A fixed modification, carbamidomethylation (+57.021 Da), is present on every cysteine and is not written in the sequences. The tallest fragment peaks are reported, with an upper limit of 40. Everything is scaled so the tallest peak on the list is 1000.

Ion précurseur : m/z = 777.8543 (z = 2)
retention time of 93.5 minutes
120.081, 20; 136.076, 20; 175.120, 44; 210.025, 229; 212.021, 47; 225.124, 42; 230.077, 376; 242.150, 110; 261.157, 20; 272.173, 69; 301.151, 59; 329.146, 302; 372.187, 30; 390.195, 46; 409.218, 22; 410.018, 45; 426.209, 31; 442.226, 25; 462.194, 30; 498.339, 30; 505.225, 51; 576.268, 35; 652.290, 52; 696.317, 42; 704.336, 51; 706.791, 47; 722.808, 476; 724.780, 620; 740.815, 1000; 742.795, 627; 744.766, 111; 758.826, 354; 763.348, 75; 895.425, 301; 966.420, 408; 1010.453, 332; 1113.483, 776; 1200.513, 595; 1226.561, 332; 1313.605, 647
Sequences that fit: {"DNVLFGEQFDENK": "99%"}
Mass error: -3.7 ppm
Explained intensity: 30%
Residues whose order the peaks leave open: D1-N2, G6-Q8, N12-K13
Peak annotations: 261.16 [y(2)]; 390.20 [y(3)]; 505.23 [y(4)]; 652.29 [y(5)]; 966.42 [y(8)]; 1113.48 [y(9)]; 1226.56 [y(10)]; 230.08 [b(2)]; 329.15 [b(3)]; 442.23 [b(4)]; 372.19 [y(3)-H2O]; 301.15 [a(3)]; 462.19 [int. FGEQ]; 120.08 [immonium F]

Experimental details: Sample organism: Chlamydomonas reinhardtii. Lipid droplets were isolated from nitrogen-starved Chlamydomonas reinhardtii wild type and two abhd1 insertional knockout mutants. Label-free proteomics compares the LD protein composition between the mutants and wild type, with three replicates each. Sample details: material: isolated lipid droplets; treatment: nitrogen starvation; genotype: abhd1-2 knockout. The protease used was trypsin. Measured on Q Exactive HF.